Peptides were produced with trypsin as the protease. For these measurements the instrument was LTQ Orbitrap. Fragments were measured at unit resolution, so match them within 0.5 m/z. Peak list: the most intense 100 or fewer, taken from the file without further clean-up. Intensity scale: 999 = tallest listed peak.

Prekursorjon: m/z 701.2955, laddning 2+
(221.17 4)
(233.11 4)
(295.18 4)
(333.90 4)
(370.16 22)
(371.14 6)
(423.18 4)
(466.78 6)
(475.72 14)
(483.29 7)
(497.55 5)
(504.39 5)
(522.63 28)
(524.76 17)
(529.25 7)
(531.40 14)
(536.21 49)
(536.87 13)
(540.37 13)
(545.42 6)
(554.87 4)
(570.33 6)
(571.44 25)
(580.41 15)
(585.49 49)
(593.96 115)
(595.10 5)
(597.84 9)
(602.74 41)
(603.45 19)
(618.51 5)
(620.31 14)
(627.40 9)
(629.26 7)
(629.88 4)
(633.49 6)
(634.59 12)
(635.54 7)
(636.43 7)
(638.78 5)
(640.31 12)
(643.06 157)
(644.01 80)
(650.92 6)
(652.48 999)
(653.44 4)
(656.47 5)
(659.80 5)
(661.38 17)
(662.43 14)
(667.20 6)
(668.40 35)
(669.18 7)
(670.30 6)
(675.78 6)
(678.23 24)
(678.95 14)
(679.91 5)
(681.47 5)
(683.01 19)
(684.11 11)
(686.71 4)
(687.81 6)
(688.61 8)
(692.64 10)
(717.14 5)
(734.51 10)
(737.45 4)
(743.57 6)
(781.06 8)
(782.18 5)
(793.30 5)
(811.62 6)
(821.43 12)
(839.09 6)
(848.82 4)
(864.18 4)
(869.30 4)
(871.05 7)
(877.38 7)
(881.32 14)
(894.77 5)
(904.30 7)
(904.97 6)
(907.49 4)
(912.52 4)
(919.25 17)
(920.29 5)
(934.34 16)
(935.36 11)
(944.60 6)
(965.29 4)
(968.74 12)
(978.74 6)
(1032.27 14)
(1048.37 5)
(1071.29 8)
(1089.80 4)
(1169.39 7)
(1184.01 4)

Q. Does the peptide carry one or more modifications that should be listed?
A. Yep: cyclisation to pyroglutamate on the N-terminus and phosphorylation on S4.

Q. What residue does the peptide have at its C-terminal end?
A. It is valine (V).

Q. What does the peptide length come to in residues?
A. A total of 11 residues.

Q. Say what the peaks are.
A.
- 370.16: y3 +HDV
- 668.40: b5
- 585.49: b9(2+)
- 643.06: b10(2+) +D
- 536.21: b9-98(2+)
- 593.96: b10-98(2+)
- 652.48: precursor-98(2+)
- 371.14: y3 M+1

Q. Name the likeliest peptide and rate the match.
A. {"(-17.03)-QLES(+79.97)FNHLHDV": "secure, 99%"}

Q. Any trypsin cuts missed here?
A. It has none.